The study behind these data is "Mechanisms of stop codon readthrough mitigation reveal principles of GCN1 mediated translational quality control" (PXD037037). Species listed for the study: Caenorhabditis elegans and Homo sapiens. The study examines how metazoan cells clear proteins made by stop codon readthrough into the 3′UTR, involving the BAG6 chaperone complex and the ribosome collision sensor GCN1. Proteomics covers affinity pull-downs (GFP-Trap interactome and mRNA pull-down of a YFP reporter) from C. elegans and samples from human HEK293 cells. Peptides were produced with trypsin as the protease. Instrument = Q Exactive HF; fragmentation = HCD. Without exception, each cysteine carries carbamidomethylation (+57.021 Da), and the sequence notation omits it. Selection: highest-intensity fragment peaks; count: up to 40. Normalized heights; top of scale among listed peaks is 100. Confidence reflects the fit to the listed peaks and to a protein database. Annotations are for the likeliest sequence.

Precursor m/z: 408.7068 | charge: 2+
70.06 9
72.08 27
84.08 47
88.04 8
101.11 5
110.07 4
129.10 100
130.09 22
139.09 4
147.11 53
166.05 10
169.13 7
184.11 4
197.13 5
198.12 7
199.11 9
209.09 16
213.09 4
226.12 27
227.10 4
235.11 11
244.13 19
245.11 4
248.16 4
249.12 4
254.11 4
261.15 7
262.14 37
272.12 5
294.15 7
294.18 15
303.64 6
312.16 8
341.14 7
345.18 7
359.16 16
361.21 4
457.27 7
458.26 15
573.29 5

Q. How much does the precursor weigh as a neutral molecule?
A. Multiplying (m/z − 1.00728) by 2 gives a neutral mass of 815.399 Da.

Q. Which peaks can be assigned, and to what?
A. 147.11 y1; 262.14 y2; 361.21 y3; 458.26 y4; 573.29 y5; 244.13 b2; 359.16 b3; 129.10 y1-H2O; 130.09 y1-NH3; 245.11 y2-NH3; 226.12 b2-H2O; 227.10 b2-NH3; 341.14 b3-H2O; 88.04 a1; 169.13 PV-CO internal; 197.13 PV internal; 213.09 DP internal; 312.16 DPV internal; 70.06 immonium P; 72.08 immonium V; 84.08 immonium K-NH3; 101.11 immonium K

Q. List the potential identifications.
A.
1. DKDPVN[Deamidated]K 99%

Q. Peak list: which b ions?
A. b2 and b3.